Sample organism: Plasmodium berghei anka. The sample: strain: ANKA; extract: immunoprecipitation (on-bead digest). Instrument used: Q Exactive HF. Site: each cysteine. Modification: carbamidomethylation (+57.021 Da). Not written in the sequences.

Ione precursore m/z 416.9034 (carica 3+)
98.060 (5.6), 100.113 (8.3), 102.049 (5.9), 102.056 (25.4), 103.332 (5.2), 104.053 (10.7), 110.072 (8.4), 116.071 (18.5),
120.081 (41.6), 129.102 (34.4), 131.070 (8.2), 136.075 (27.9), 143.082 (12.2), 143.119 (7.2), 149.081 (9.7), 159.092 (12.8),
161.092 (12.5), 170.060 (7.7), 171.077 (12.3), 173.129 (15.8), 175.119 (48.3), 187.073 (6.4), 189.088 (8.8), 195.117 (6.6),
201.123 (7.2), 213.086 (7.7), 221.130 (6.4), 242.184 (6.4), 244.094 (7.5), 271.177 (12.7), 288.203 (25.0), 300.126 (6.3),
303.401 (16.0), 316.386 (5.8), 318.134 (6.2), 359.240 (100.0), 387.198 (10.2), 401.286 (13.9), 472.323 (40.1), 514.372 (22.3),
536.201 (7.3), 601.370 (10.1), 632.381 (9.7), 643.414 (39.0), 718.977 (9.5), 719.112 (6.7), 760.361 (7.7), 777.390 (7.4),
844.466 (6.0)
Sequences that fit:
- QSLYNQ[+0.9840]LLIR [leaning]
- QSLYN[+0.9840]QLLIR [doubtful]
- Q[+0.9840]SLYNQLLIR [doubtful]
Positional isomers that this scan does not fully resolve.
Neutral mass: 1247.688 Da
Fragment annotation (top candidate): 136.075 is imm(Y); 175.119 is y1; 271.177 is y2-NH3; 288.203 is y2; 401.286 is y3; 514.372 is y4; 643.414 is y5